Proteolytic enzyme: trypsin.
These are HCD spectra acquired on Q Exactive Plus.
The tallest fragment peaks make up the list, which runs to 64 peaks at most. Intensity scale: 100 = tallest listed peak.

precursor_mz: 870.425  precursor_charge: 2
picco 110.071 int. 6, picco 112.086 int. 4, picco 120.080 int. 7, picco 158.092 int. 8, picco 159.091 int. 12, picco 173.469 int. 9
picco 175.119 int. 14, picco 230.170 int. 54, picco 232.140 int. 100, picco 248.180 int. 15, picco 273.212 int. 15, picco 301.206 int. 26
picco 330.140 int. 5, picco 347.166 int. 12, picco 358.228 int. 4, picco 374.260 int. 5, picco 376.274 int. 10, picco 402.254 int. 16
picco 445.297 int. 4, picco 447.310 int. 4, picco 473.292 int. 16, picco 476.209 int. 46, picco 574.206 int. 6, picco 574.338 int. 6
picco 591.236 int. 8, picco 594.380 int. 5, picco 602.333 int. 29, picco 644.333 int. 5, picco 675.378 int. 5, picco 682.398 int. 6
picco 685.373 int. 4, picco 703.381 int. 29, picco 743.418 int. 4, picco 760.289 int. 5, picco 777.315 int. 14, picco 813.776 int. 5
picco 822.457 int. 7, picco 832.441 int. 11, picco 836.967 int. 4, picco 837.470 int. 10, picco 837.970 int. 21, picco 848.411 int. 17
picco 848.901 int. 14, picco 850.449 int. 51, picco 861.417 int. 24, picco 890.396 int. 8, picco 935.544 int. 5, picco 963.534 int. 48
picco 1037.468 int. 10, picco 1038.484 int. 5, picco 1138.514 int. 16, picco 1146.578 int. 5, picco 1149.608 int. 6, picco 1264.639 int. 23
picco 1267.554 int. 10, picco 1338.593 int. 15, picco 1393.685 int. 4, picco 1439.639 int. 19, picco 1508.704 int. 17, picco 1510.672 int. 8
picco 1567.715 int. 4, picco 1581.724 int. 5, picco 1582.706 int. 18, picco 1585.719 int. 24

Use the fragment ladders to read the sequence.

A precursor at m/z 870.425 with charge 2+ means a neutral mass of 1738.835 Da.

Take water plus a proton (19.018) as the start and read the y series from the C-terminus:
y1 175.119: +156.101 = R
y2 232.140: +57.021 = G
y3 347.166: +115.026 = D
y4 476.209: +129.043 = E
y5 591.236: +115.027 = D
y6 777.315: +186.079 = W
y7 890.396: +113.081 = L/I
y8 1037.468: +147.072 = F
y9 1138.514: +101.046 = T
y10 1267.554: +129.040 = E
y11 1338.593: +71.039 = A
y12 1439.639: +101.046 = T
What remains between the final y ion and the whole peptide (MH+)? 300.20 = A with the terminal +229.16

Take a proton (1.007) as the start and read the b series from the N-terminus:
b1 301.206: +300.199 = A with the terminal +229.16
b2 402.254: +101.048 = T
b3 473.292: +71.038 = A
b4 602.333: +129.041 = E
b5 703.381: +101.048 = T
b6 850.449: +147.068 = F
b7 963.534: +113.085 = L/I
b8 1149.608: +186.074 = W
b9 1264.639: +115.031 = D
b10 1393.685: +129.046 = E
b11 1508.704: +115.019 = D
Last b ion to MH+ minus water: 213.13 = possibly G + R, or N + V

The match is (tmt)-ATAETFIWDEDGR (calculated mass 1738.837 Da). Caveat: nothing in these steps tells L from I.

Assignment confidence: very strong
Peak labels: imm(R-NH3) at 112.086; imm(F) at 120.080; y1-NH3 at 158.092; imm(W) at 159.091; y1 at 175.119; intact tag at 230.170; y2 at 232.140; a1 at 273.212; b1 at 301.206; y3-NH3 at 330.140; y3 at 347.166; a2 at 374.260; b2 at 402.254; a3 at 445.297; b3 at 473.292; y4 at 476.209; y5-NH3 at 574.206; a4 at 574.338; y5 at 591.236; b4 at 602.333; b5-H2O at 685.373; b5 at 703.381; y6-NH3 at 760.289; y6 at 777.315; a6 at 822.457; b6-H2O at 832.441; b6 at 850.449; parent-H2O^2 at 861.417; y7 at 890.396; a7 at 935.544; b7 at 963.534; y8 at 1037.468; y9 at 1138.514; b8 at 1149.608; b9 at 1264.639; y10 at 1267.554; y11 at 1338.593; b10 at 1393.685; y12 at 1439.639; b11 at 1508.704